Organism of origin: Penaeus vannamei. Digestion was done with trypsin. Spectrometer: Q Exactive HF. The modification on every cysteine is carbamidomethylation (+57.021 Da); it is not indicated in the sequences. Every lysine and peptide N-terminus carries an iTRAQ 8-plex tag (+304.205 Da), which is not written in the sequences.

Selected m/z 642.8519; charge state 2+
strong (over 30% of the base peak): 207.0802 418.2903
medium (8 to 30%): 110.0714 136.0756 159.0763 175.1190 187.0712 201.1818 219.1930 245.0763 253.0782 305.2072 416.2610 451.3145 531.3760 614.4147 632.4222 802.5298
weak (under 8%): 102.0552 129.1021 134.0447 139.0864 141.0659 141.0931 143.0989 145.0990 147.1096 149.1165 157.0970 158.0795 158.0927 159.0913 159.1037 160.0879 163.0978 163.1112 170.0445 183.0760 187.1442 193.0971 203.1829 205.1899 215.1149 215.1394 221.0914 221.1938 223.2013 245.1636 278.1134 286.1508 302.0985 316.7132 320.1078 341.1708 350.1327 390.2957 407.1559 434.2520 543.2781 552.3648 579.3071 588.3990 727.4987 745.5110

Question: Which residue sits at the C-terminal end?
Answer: Aspartate, symbol D.

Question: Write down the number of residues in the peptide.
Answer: Length: 9 residues.

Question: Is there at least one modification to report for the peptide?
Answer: No.

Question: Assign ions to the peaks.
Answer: 134.04 is y1 +D, 320.11 is y3 +GE, 418.29 is b1 +I, 531.38 is b2 +I, 632.42 is b3 +T, 745.51 is b4 +I, 802.53 is b5 +G, 245.08 is y2-H2O, 302.10 is y3-H2O, 614.41 is b3-H2O, 727.50 is b4-H2O, 390.30 is a1, 278.11 is GYG internal, 350.13 is YGE internal, 407.16 is GYGE internal, 102.06 is immonium E, 136.08 is immonium Y

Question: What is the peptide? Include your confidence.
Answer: {"IITIGYGED": "99%"}

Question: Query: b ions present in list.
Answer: b1, b2, b3, b4 and b5.

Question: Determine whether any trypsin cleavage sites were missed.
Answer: No missed cleavages.

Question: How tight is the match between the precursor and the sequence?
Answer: The theoretical value, m/z 642.8531, yields a relative error of -1.8 ppm.

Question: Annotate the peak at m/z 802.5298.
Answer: m/z 802.5298: b5, the first 5 residues (IITIG), charge 1+.